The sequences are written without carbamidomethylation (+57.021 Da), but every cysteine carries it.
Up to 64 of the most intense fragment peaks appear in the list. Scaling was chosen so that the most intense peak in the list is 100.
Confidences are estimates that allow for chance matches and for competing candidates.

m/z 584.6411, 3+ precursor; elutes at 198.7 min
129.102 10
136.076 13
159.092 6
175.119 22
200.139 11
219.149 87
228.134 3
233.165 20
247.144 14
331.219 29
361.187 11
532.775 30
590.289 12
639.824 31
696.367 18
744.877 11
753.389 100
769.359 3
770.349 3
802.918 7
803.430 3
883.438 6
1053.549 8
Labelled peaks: 175.119 -> y1, 331.219 -> y2, 532.775 -> y8(2+), 590.289 -> y9(2+), 639.824 -> y10(2+), 696.367 -> y11(2+), 753.389 -> y12(2+), 802.918 -> y13(2+), 247.144 -> b2, 361.187 -> b3, 744.877 -> y12-NH3(2+), 219.149 -> a2, 200.139 -> internal NL-CO, 228.134 -> internal NL, 136.076 -> imm. Y
Best match: FVNLVDVLYDQDRR, probability 0.99
PTMs: none | Formula: C78H122N22O24 | Monoisotopic mass: 1750.9002 Da | Precursor mass error: +0.7 ppm | Explained intensity: 87% | Protein's organism: Pseudomonas putida | Observed mass: 1750.901 Da

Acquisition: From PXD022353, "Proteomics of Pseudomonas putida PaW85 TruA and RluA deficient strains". The sample is from Pseudomonas putida KT2440. Protease used: trypsin. Acquisition instrument: LTQ Orbitrap XL.